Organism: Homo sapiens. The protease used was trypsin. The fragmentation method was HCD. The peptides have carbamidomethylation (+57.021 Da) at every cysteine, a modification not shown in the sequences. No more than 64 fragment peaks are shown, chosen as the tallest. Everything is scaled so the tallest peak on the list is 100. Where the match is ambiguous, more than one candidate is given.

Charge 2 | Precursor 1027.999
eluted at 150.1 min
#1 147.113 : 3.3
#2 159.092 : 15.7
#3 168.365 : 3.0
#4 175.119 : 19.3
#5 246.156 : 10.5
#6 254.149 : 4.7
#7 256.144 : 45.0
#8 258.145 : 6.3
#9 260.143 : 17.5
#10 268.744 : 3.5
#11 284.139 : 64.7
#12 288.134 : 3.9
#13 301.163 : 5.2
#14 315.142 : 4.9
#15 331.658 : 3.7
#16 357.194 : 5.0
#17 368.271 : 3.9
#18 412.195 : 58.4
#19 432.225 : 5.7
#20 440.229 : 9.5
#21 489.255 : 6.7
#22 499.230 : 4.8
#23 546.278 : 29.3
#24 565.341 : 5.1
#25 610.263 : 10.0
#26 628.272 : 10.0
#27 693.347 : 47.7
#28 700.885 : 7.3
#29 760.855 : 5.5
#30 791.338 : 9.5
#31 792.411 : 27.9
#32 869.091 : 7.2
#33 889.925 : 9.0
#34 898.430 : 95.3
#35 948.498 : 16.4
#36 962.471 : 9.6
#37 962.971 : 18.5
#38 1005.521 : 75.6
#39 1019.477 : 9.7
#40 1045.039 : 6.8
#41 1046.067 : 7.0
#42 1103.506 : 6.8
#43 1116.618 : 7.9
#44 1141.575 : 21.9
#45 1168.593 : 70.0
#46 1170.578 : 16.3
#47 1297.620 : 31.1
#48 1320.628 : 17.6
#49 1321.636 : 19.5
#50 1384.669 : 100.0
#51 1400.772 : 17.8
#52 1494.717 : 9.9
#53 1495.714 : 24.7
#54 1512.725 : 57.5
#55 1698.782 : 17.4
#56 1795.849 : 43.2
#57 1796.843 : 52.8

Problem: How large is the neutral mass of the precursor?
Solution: With 1.00728 as the proton mass, (m/z − 1.00728) × 2 = 2053.983 Da.

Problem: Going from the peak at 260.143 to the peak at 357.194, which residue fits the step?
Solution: For a gap of 97.051, the match is proline (P), with residue mass 97.053.

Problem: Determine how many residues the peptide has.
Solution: It contains 18 residues.

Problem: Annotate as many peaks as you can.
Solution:
* 1384.669 = y13
* 898.430 = y16++
* 1005.521 = y10
* 1168.593 = y11
* 284.139 = int(PW)
* 412.195 = int(PWQ)
* 1512.725 = y14
* 1796.843 = y16 13C
* 693.347 = y6
* 256.144 = int(PW-CO)
* 1795.849 = y16
* 1297.620 = y12
* 546.278 = y5
* 792.411 = y7
* 1495.714 = y14-NH3
* 175.119 = y1
* 962.971 = y17++ 13C
* 260.143 = b2
* 1698.782 = y15
* 948.498 = y9
* 159.092 = imm. W
* 246.156 = y2
* 628.272 = int(PWQSE)
* 1494.717 = y14-H2O
* 1019.477 = parent-NH3++
* 962.471 = y17++
* 791.338 = int(PWQSEY)
* 889.925 = y16-NH3++
* 489.255 = y4
* 357.194 = b3
* 315.142 = int(WQ)
* 499.230 = int(PWQS)

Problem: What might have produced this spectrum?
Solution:
  MKPWQSEYGGVVFGGWAR (prob. 0.99)

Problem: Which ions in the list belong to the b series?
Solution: b2 and b3.

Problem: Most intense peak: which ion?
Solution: Peak m/z 1384.669 -> y13: the last 13 residues (SEYGGVVFGGWAR), charge 1+.

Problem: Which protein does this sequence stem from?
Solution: RNA helicase aquarius (AQR, O60306), residues 492 to 509.

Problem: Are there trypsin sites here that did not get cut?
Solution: Zero missed sites.